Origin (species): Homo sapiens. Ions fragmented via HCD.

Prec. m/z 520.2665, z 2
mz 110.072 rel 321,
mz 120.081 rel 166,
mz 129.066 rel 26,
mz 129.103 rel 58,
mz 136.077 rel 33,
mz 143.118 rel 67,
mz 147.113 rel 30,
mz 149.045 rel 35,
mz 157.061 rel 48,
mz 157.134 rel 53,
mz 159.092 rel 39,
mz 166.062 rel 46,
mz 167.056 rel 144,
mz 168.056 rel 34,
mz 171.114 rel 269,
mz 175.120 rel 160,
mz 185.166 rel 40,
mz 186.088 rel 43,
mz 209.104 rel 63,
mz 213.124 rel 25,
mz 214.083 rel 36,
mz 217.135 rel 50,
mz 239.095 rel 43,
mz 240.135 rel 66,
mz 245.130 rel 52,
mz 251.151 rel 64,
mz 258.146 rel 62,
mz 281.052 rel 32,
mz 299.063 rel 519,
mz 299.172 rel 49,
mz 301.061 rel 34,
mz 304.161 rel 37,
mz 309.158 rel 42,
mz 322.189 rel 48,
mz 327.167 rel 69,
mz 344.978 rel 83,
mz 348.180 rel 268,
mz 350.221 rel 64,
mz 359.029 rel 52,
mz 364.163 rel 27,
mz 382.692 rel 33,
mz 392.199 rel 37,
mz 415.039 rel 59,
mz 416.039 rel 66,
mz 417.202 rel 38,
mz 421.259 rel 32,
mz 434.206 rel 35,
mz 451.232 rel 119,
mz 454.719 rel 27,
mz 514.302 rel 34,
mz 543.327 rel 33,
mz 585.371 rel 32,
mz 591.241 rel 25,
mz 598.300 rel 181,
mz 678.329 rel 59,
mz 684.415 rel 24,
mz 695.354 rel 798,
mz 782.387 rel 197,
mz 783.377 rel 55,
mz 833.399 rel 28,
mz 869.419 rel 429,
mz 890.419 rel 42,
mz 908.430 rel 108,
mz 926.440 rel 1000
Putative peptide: IGSSPFFER (confident)
Mods: none | Chemical formula: C48H70N12O14 | Calculated mass: 1038.5134 Da | Error: +4.8 ppm | Bonds covered: 8 of 8 | Organism: Homo sapiens | Measured neutral mass: 1038.518 Da | Order not fixed by the main ion series: none
Labelled peaks:
  120.08 imm. F
  143.12 a2
  171.11 b2
  175.12 y1
  217.14 int PF-CO
  240.14 b3-H2O
  245.13 int PF
  258.15 b3
  304.16 y2
  327.17 b4-H2O
  348.18 y5^2
  382.69 y6-H2O^2
  392.20 int PFF
  434.21 y3-NH3
  451.23 y3
  454.72 y8-H2O^2
  598.30 y4
  678.33 y5-NH3
  695.35 y5
  782.39 y6
  869.42 y7
  908.43 y8-H2O
  926.44 y8